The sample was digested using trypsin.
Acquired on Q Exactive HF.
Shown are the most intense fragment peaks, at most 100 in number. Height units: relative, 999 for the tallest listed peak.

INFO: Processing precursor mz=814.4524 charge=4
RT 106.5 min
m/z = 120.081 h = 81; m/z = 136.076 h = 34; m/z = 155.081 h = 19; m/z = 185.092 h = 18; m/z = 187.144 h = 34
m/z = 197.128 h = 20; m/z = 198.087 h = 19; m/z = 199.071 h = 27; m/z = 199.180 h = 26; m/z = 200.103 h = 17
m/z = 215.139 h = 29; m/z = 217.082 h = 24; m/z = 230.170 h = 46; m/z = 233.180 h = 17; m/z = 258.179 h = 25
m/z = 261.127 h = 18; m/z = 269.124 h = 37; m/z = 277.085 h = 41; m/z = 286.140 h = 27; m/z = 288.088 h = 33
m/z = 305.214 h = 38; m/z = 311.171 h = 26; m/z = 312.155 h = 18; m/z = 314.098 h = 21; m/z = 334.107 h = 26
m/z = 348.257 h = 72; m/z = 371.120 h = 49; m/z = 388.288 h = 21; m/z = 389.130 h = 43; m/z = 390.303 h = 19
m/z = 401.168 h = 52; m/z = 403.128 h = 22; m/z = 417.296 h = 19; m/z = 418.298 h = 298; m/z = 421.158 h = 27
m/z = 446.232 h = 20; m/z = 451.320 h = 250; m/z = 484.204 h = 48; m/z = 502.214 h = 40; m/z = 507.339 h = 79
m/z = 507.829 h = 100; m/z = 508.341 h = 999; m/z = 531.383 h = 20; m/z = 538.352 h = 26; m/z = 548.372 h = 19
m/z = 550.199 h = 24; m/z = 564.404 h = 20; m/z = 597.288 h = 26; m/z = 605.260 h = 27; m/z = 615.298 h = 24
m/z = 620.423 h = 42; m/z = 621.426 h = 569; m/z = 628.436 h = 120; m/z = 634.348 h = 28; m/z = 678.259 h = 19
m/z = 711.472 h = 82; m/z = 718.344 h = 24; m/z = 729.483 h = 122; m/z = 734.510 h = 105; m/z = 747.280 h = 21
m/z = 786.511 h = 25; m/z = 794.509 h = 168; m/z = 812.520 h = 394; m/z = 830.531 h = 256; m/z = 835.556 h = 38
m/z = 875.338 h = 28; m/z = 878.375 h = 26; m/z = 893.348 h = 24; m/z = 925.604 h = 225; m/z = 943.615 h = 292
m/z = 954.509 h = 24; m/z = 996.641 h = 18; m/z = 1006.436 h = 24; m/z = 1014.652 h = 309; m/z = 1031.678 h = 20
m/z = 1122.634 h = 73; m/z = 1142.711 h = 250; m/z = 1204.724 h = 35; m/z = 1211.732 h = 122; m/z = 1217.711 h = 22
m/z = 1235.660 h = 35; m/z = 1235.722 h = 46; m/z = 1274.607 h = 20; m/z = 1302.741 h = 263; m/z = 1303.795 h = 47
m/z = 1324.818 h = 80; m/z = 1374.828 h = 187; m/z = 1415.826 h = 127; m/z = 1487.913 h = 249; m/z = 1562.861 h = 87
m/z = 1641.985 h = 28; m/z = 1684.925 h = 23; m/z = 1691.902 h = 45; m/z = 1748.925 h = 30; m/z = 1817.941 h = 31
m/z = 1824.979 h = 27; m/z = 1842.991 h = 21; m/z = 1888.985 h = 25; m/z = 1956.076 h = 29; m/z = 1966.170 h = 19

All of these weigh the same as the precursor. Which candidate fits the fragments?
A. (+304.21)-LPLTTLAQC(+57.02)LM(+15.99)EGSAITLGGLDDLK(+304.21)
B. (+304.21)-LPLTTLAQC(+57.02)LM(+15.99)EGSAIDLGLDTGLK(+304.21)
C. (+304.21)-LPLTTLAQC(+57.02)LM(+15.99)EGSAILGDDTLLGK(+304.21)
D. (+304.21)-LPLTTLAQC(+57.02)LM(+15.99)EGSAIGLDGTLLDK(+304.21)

Option C. b and y ion matches: 15 for A, 16 for B, 19 for C and 14 for D.

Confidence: 99%
Ions assigned:
ion	m/z
internal-LT-CO	187.144
internal-LT-H2O	197.128
internal-DT-H2O	199.071
internal-AQ	200.103
internal-LT	215.139
internal-DT	217.082
internal-LM(+15.99)	261.127
internal-M(+15.99)E	277.085
internal-LGD	286.140
cleaved tag	305.214
internal-M(+15.99)EG	334.107
internal-GDDT	389.130
a_1+	390.303
internal-LGDD	401.168
b_1+	418.298
internal-C(+57.02)LM(+15.99)	421.158
y_1+	451.320
y_2+	508.341
internal-C(+57.02)LM(+15.99)E	550.199
y_3+	621.426
b_3+	628.436
b_4-H2O+	711.472
b_4+	729.483
y_4+	734.510
b_5-H2O+	812.520
b_5+	830.531
y_5+	835.556
b_6-H2O+	925.604
b_6+	943.615
b_7-H2O+	996.641
b_7+	1014.652
y_8+	1122.634
b_8+	1142.711
y_9-H2O+	1217.711
y_9+	1235.722
b_9+	1302.741
b_10+	1415.826
b_11+	1562.861
b_13-CH4SO+	1684.925
b_12+	1691.902
b_13+	1748.925
b_14-H2O+	1817.941
b_15-CH4SO+	1842.991
b_15-H2O+	1888.985
b_16-CH4SO+	1956.076